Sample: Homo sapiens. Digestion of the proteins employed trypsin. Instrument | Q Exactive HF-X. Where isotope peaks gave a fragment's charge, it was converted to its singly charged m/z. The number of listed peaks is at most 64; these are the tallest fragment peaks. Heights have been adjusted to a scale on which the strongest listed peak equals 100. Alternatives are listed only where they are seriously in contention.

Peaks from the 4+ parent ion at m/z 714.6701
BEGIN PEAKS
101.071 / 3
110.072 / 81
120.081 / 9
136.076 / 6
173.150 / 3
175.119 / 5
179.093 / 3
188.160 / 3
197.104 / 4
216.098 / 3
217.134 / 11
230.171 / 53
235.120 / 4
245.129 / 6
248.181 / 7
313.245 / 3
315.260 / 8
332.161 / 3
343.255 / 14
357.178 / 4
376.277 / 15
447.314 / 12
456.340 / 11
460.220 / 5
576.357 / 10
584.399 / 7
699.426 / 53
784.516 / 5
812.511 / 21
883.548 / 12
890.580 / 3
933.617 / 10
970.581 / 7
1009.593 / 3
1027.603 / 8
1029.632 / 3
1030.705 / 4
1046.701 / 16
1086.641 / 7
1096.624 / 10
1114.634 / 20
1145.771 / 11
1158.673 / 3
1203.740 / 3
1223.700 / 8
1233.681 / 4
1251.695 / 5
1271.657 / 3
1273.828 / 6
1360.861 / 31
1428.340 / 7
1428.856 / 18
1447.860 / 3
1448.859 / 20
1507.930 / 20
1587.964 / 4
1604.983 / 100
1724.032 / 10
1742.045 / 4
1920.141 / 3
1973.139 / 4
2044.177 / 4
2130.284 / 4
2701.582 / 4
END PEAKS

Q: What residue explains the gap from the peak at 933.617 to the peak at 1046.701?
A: Subtraction gives 113.084, which matches the residue mass of leucine or isoleucine (L/I) (113.084).

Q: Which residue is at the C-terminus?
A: K, that is, lysine.

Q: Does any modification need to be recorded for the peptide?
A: Yes, it carries a TMT 6/10/11-plex tag on the N-terminus, a TMT 6/10/11-plex tag on K17 and a TMT 6/10/11-plex tag on K20.

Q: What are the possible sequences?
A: (+229.16)-ILQDIASGSHPFSQVLK(+229.16)EAK(+229.16) (near certain)

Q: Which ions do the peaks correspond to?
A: 101.071 -> immonium Q | 110.072 -> immonium H | 120.081 -> immonium F | 216.098 -> int(SQ) | 217.134 -> int(PF-CO) | 230.171 -> tag ion | 235.120 -> int(HP) | 245.129 -> int(PF) | 315.260 -> a(1) | 332.161 -> int(PFS) | 343.255 -> b(1) | 357.178 -> int(LQD) | 376.277 -> y(1) | 447.314 -> y(2) | 456.340 -> b(2) | 460.220 -> int(PFSQ) | 576.357 -> y(3) | 584.399 -> b(3) | 699.426 -> b(4) | 784.516 -> a(5) | 812.511 -> b(5) | 883.548 -> b(6) | 933.617 -> y(4) | 970.581 -> b(7) | 1009.593 -> b(8)-H2O | 1027.603 -> b(8) | 1046.701 -> y(5) | 1086.641 -> a(9) | 1096.624 -> b(9)-H2O | 1114.634 -> b(9) | 1145.771 -> y(6) | 1223.700 -> a(10) | 1233.681 -> b(10)-H2O | 1251.695 -> b(10) | 1273.828 -> y(7) | 1360.861 -> y(8) | 1428.340 -> p++ | 1507.930 -> y(9) | 1587.964 -> y(10)-NH3 | 1604.983 -> y(10) | 1724.032 -> y(11)-H2O | 1742.045 -> y(11) | 1973.139 -> y(14) | 2044.177 -> y(15)

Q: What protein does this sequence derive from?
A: NADH-ubiquinone oxidoreductase 75 kDa subunit, mitochondrial (NDUFS1, P28331), residues 451 to 470.

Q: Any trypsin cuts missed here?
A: The enzyme failed to cut after K17, giving a count of 1.

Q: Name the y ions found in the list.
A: y1, y2, y3, y4, y5, y6, y7, y8, y9, y10, y11, y14 and y15.